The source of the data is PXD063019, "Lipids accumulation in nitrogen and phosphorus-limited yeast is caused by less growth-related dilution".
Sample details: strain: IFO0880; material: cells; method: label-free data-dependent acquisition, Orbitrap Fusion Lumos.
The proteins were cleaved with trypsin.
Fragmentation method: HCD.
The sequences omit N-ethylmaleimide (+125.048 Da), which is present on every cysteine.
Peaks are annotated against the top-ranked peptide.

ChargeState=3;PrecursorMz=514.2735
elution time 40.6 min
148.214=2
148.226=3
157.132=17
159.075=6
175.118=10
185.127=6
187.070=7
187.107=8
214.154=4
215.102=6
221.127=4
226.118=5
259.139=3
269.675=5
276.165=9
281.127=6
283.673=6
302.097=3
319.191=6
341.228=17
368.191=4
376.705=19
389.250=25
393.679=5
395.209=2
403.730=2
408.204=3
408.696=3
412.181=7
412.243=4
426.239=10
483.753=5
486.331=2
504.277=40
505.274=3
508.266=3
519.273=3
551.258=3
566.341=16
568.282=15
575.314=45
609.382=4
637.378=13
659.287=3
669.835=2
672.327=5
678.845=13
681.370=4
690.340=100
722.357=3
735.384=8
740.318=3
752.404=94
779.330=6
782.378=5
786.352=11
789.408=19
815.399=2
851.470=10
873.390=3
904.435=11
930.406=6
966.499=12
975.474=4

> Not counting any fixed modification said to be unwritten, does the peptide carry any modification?
No modification to report.

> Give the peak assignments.
y1 +R	175.118
y2 +T	276.165
y3 +L	389.250
y4 +D	504.277
y5 +A	575.314
y6 +D	690.340
y7 +V	789.408
y7 2+	395.209
y8 +D	904.435
y9 +A	975.474
y12 2+ +RPQ	678.845
y13 2+ +L	735.384
b2 +AL	185.127
b3 +R	341.228
b5 +PQ	566.341
b5 2+	283.673
b6 +A	637.378
b6 2+	319.191
b7 +D	752.404
b7 2+	376.705
b8 +V	851.470
b8 2+	426.239
b9 +D	966.499
b9 2+	483.753
b10 2+ +A	519.273
y2-NH3	259.139
y6-H2O	672.327
y12-H2O 2+	669.835
b7-NH3 2+	368.191
a2	157.132
a6	609.382
p-H2O 3+	508.266
int AD-CO	159.075
int AD	187.070
int DV-CO	187.107
int DV	215.102
int PQ	226.118
int DAD	302.097
int PQAD	412.181

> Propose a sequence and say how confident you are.
ALRPQADVDADLTR
Confidence: 99%

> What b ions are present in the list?
b2, b3, b5, b6, b7, b8, b9 and b10.

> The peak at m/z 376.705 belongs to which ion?
Peak m/z 376.705 -> b7 2+: the first 7 residues (ALRPQAD), charge 2+.